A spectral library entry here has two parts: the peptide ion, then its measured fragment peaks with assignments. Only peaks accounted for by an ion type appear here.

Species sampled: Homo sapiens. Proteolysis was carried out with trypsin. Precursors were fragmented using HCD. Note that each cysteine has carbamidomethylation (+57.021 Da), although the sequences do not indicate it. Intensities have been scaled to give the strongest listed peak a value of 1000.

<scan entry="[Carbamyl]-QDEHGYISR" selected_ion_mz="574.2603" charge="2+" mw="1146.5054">
<peak_mz>84.045 86.097 101.071 102.056 110.072 112.087 144.077 158.092 172.072 175.119 195.088 245.124 249.098 262.151 267.109 270.072 287.098 358.150 366.693 375.235 422.209 431.216 488.728 536.174 538.298 565.746 577.308 578.298 593.193 595.319 732.378 756.256 843.405 861.422 976.447</peak_mz>
<rel_int>232 173 126 115 855 65 141 78 200 314 67 102 113 180 81 112 108 32 404 154 135 36 48 53 176 92 36 34 55 1000 344 34 33 100 110</rel_int>
<ion>"imm. E-H2O" "imm. L/I" "imm. Q" "imm. E" "imm. H" "imm. R-NH3" "a1+" "y1-NH3+" "b1+" "y1+" "int(HG)" "y2-NH3+" "int(EH-H2O)" "y2+" "int(EH)" "b2-NH3+" "b2+" "int(HGY)" "y6++" "y3+" "y7-H2O++" "y7++" "y8++" "b4-NH3+" "y4+" "prec-NH3++" "y5-H2O+" "y5-NH3+" "b5-NH3+" "y5+" "y6+" "b6-NH3+" "y7-H2O+" "y7+" "y8+"</ion>
</scan>
Estimated probability: 99%

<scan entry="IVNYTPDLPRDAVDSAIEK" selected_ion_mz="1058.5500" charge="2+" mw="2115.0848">
<peak_mz>147.113 185.165 213.160 214.119 250.119 258.145 276.155 278.114 327.203 361.150 379.162 389.241 460.278 462.273 474.237 490.265 547.308 573.308 591.318 654.323 657.354 662.338 763.399 814.422 952.479 1050.053 1200.625 1296.700 1313.710 1428.716 1507.759 1525.784 1569.788 1626.845 1727.855 1812.958 1840.932 1903.914</peak_mz>
<rel_int>365 514 521 136 361 646 469 377 1000 232 308 278 157 199 187 187 423 74 166 146 301 135 214 71 164 73 216 61 531 65 161 983 477 243 219 157 61 141</rel_int>
<ion>"y1+" "a2+" "b2+" "int(VN)" "int(NY-CO)" "y2-H2O+" "y2+" "int(NY)" "b3+" "int(NYT-H2O)" "int(NYT)" "y3+" "y4+" "a4+" "y9++" "b4+" "y5+" "b5-H2O+" "b5+" "int(PRDAVD)" "y12++" "y6+" "y14++" "y8-H2O+" "y17++" "prec-NH3++" "y11+" "y12-NH3+" "y12+" "y13+" "y14-H2O+" "y14+" "b14+" "y15+" "b16+" "a17+" "b17+" "y17+"</ion>
</scan>
Estimated probability: 99%

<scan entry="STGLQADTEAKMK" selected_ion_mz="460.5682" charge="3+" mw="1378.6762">
<peak_mz>129.103 130.087 143.119 147.114 161.093 171.077 171.114 189.089 200.140 228.099 239.147 246.111 278.154 299.174 354.191 406.250 447.225 477.289 502.248 502.748 511.256 567.804 596.312 606.323 707.377 822.411 875.427 893.444 1004.469 1021.510</peak_mz>
<rel_int>1000 82 396 189 324 76 207 310 235 104 47 44 88 180 86 99 72 250 293 628 241 57 440 205 222 365 70 505 74 81</rel_int>
<ion>"y1-H2O+" "y1-NH3+" "int(GL-CO)" "y1+" "a2+" "b2-H2O+" "int(GL)" "b2+" "int(AK)" "b3-H2O+" "y4++" "b3+" "y2+" "int(GLQ)" "y6++" "y3+" "y8++" "y4+" "y9-H2O++" "y9-NH3++" "y9++" "y10++" "y11++" "y5+" "y6+" "y7+" "y8-H2O+" "y8+" "y9-NH3+" "y9+"</ion>
</scan>
Estimated probability: 99%

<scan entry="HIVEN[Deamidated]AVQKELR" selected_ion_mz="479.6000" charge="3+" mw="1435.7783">
<peak_mz>101.071 102.055 110.072 158.093 175.119 223.155 240.134 251.150 271.177 288.202 332.208 417.246 545.342 594.286 656.370 665.321 673.396 772.463</peak_mz>
<rel_int>132 133 1000 86 390 345 77 251 41 303 70 100 143 152 103 151 189 73</rel_int>
<ion>"imm. Q" "imm. E" "imm. H" "y1-NH3+" "y1+" "a2+" "b4++" "b2+" "y2-NH3+" "y2+" "b3-H2O+" "y3+" "y4+" "b5+" "y5-NH3+" "b6+" "y5+" "y6+"</ion>
</scan>
Estimated probability: 99%